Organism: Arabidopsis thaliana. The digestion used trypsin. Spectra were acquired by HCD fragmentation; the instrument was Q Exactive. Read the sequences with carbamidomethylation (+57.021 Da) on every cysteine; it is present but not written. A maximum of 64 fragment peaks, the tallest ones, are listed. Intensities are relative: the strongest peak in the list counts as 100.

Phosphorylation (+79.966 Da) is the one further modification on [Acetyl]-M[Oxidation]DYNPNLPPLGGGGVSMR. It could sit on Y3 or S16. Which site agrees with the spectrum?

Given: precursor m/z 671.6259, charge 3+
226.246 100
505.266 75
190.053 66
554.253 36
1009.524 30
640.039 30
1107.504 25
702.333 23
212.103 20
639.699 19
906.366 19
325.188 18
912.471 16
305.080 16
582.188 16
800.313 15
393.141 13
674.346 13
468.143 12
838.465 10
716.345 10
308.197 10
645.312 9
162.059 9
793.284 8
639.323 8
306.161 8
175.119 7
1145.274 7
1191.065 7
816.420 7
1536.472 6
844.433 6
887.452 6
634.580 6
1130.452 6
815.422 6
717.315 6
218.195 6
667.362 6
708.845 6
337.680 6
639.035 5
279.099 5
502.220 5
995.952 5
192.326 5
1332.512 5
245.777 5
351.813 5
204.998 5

On the basis of y_11++ at 554.253, b_7 at 906.366 and y_11 at 1107.504, the site that fits is S16, not Y3. The site of modification is S16; the peptide is [Acetyl]-M[Oxidation]DYNPNLPPLGGGGVS[Phospho]MR.

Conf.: almost certain, 99%
Identified fragments: 175.12: y_1 | 306.16: y_2 | 800.31: y_8 | 1107.50: y_11 | 554.25: y_11++ | 716.35: y_14++ | 190.05: b_1 | 305.08: b_2 | 468.14: b_3 | 582.19: b_4 | 793.28: b_6 | 906.37: b_7 | 645.31: y_7-H3PO4 | 702.33: y_8-H3PO4 | 815.42: y_9-H3PO4 | 912.47: y_10-H3PO4 | 1009.52: y_11-H3PO4 | 505.27: y_11-H3PO4++ | 667.36: y_14-H3PO4++ | 162.06: a_1 | 212.10: internal NP | 279.10: internal DY | 308.20: internal LPP | 325.19: internal PNL | 393.14: internal DYN